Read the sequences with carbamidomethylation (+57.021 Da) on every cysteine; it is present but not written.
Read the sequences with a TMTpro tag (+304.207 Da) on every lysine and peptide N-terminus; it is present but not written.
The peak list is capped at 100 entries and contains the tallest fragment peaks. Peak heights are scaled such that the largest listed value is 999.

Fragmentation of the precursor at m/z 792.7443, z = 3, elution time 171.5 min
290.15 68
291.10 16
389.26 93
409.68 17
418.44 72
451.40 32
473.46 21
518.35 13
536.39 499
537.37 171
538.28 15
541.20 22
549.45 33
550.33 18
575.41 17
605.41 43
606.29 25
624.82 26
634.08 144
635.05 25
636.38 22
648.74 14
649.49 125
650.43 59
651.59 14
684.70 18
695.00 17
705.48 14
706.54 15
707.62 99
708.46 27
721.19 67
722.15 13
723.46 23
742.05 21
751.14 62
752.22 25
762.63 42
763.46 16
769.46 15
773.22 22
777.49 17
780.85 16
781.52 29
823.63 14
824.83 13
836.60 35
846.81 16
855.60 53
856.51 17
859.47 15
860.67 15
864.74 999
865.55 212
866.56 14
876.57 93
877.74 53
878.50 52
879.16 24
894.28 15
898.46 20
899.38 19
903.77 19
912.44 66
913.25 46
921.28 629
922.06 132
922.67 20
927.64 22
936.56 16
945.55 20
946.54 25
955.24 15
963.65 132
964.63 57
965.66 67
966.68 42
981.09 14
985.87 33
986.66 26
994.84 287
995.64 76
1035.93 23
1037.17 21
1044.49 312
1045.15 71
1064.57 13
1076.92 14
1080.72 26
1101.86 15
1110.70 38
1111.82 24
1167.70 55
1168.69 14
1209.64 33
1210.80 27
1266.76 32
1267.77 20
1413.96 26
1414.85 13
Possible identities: {"IMSSLEDEGFSNLLFVDR": "99%"}
Calculated mass: 2375.2004 Da; Error: +4.5 ppm; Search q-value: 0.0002; From protein: Telomere-associated protein RIF1 (RIF1, Q5UIP0); Protein's organism: Homo sapiens; Residues whose order the peaks leave open: D17-R18
Fragment annotation: 864.74 = b13^2+ | 921.28 = b14^2+ | 536.39 = y4 | 1044.49 = b16^2+ | 994.84 = b15^2+ | 537.37 = y4 13C | 634.08 = b9^2+ | 963.65 = y8 | 649.49 = y5 | 707.62 = b10^2+ | 389.26 = y3 | 876.57 = y7 | 418.44 = b1 | 290.15 = y2 | 965.66 = b6 | 751.14 = b11^2+ | 650.43 = y5 13C | 964.63 = y8 13C | 1167.70 = y10 | 877.74 = y7 13C | 762.63 = y6 | 966.68 = b6 13C | 1110.70 = y9 | 836.60 = b5 | 1209.64 = b8 | 549.45 = b2 | 1266.76 = b9 | 1210.80 = b8 13C | 1080.72 = b7 | 1111.82 = y9 13C | 723.46 = b4 | 636.38 = b3 | 1267.77 = b9 13C | 763.46 = y6 13C | 1168.69 = y10 13C

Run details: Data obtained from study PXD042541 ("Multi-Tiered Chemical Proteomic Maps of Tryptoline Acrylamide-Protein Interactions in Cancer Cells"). This sample is of Homo sapiens origin. Proteins were cut into peptides with trypsin. Fragmentation | CID. Fragment masses are of low resolution, good to about 0.5 m/z.